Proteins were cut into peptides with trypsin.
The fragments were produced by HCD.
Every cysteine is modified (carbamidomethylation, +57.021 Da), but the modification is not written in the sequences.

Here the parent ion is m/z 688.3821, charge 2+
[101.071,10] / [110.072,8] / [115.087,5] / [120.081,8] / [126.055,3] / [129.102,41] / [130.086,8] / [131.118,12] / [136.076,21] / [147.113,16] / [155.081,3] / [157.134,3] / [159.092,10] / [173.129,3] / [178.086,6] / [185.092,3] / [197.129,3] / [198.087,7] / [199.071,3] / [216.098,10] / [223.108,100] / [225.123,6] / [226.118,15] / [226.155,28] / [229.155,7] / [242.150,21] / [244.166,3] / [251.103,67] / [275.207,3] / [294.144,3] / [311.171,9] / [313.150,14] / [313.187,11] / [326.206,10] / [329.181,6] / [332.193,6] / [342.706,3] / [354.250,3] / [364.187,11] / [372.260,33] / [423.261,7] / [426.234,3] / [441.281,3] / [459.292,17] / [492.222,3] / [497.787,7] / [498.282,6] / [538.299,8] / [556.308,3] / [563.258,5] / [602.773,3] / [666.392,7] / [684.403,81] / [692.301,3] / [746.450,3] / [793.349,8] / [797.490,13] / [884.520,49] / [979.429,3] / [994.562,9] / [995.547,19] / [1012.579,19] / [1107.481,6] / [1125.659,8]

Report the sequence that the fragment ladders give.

Charge 2+ and m/z 688.3821 put the neutral mass of the precursor at 1374.750 Da.

y ladder from the C-terminus, baseline water + proton = 19.018:
y1 147.113: +128.095 = K
y2 275.207: +128.094 = K
y3 372.260: +97.053 = P
y4 459.292: +87.032 = S
y6 684.403: +225.111 = possibly P + Q (order not shown)
y7 797.490: +113.087 = L/I
y8 884.520: +87.030 = S
y9 1012.579: +128.059 = Q
y10 1125.659: +113.080 = L/I
Interval from the last y ion to the full peptide (MH+): 250.10 = possibly S + Y (order not shown)

b series read N-terminus first; origin at a proton (1.007):
b2 251.103: +250.096 = possibly S + Y (order not shown)
b3 364.187: +113.084 = L/I

Putting the steps together: [250.096]LQSL[225.111]SPKK. This is not a full sequence. L stands for leucine or isoleucine, which have the same mass.

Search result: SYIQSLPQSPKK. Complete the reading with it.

250.096: SY, 250.095 by calculation
225.111: PQ, 225.111 by calculation
The peptide's calculated mass is 1374.751 Da.

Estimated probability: 99%
Assignments:
imm(Q)	101.071
y1-18	129.102
y1-17	130.086
imm(Y)	136.076
y1	147.113
int(SP)	185.092
int(QS-18)	198.087
int(QS)	216.098
a2	223.108
int(PQ)	226.118
int(PK)	226.155
int(IQ)	242.150
b2	251.103
y2	275.207
int(IQS-18)	311.171
int(PQS)	313.150
int(SPK)	313.187
int(IQS)	329.181
y6^2	342.706
y3-18	354.250
b3	364.187
y3	372.260
int(QSLP)	426.234
y4-18	441.281
y4	459.292
y9-18^2	497.787
y9-17^2	498.282
int(PQSPK)	538.299
y6-18	666.392
y6	684.403
y7	797.490
y8	884.520
y9-18	994.562
y9-17	995.547
y9	1012.579
y10	1125.659